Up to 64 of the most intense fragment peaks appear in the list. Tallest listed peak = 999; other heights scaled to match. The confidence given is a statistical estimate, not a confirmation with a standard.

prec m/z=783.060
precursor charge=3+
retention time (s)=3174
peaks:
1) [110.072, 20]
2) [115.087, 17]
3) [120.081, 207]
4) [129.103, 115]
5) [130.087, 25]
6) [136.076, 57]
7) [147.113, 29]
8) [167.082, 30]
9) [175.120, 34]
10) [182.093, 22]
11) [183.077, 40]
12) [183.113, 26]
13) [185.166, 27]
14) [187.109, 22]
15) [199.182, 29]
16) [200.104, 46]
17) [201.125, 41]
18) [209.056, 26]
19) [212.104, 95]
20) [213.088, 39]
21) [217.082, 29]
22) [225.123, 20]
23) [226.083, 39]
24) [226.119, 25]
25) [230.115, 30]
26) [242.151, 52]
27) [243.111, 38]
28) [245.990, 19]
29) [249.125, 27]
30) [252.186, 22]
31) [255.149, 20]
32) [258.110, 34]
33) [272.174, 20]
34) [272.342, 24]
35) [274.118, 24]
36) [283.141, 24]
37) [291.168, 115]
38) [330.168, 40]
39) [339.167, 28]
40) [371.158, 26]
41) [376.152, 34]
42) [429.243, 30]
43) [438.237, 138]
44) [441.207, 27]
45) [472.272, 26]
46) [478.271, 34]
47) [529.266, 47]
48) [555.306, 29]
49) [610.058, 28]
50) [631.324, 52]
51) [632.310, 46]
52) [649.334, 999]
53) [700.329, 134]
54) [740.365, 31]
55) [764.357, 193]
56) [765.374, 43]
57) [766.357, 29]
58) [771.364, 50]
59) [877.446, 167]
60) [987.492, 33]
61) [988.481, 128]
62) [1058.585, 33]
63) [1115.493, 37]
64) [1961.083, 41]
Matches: {"NQKDDVAQTDLLQIDPNFGSK as its M+1 isotope": "probable"}
Theoretical neutral mass: 2345.1499 Da | Explained intensity: 72% | Bond coverage: 11 of 20 | Protein match: Amino acid transporter heavy chain SLC3A2 (SLC3A2, P08195) | Protein positions: 267-287 | Protein's organism: Homo sapiens | Neutral mass: 2346.158 Da (M+1 peak)
Explained peaks: 147.11 is y1; 291.17 is y3; 438.24 is y4; 649.33 is y6; 764.36 is y7; 877.45 is y8; 988.48 is y18++; 243.11 is b2; 700.33 is b6; 771.36 is b7; 1115.49 is b10; 129.10 is y1-H2O; 130.09 is y1-NH3; 631.32 is y6-H2O; 632.31 is y6-NH3; 987.49 is y9-H2O; 226.08 is b2-NH3; 441.21 is b8-H2O++; 200.10 is int(AQ); 212.10 is int(PN); 213.09 is int(DP); 217.08 is int(TD); 230.12 is int(QT); 242.15 is int(LQ); 330.17 is int(TDL); 120.08 is F immonium

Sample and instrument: The analysed material came from Homo sapiens. Protein cleavage by trypsin. Note that fragmentation was by HCD.